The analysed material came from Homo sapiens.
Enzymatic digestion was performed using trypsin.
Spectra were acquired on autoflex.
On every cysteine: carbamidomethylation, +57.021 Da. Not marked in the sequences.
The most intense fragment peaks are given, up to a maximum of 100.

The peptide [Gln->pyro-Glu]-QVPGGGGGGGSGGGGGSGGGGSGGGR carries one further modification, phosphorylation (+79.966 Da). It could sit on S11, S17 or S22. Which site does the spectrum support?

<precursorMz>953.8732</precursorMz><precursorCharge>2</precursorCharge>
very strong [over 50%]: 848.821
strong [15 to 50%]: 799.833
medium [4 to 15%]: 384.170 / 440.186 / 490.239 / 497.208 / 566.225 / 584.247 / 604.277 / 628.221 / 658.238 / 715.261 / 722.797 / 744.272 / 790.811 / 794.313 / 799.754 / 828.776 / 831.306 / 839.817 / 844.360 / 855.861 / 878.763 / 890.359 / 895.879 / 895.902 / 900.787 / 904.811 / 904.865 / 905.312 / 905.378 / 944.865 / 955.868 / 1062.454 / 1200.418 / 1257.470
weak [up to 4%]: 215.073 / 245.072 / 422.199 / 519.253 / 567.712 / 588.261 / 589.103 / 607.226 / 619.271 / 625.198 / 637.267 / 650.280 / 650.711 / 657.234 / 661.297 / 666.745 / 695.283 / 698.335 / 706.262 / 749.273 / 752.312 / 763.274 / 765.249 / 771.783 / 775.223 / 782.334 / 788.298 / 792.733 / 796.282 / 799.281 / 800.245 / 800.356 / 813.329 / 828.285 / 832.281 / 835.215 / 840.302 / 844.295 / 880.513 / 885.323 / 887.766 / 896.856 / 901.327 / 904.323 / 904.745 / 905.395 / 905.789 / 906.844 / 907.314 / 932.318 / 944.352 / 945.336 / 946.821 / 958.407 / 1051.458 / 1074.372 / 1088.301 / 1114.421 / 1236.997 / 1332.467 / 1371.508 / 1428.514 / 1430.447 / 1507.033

For y6 at 490.239, y8 at 604.277 and y9 at 661.297, S17 gives a match and placement on S22 gives none. Modification at S17 explains y10 at 828.285 and y11 at 885.323; modification at S11 does not. The position is S17, as in [Gln->pyro-Glu]-QVPGGGGGGGSGGGGGS[Phospho]GGGGSGGGR.

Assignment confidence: confident
Assignments: y6 = 490.24 | y8 = 604.28 | y9 = 661.30 | y10 = 828.29 | y11 = 885.32 | y16 = 1200.42 | y17 = 1257.47 | y19 = 1371.51 | y20 = 1428.51 | y22^2+ = 771.78 | y24^2+ = 848.82 | b5 = 422.20 | b9 = 650.28 | y12-H3PO4 = 844.36 | y14-H3PO4 = 958.41 | y19-H3PO4^2+ = 637.27 | y20-NH3^2+ = 706.26 | y22-H3PO4^2+ = 722.80 | y22-NH3^2+ = 763.27 | y24-H3PO4^2+ = 799.83 | y24-H2O^2+ = 839.82 | y24-NH3^2+ = 840.30 | b13-H2O = 890.36 | precursor-H3PO4^2+ = 904.87 | precursor-H2O^2+ = 944.87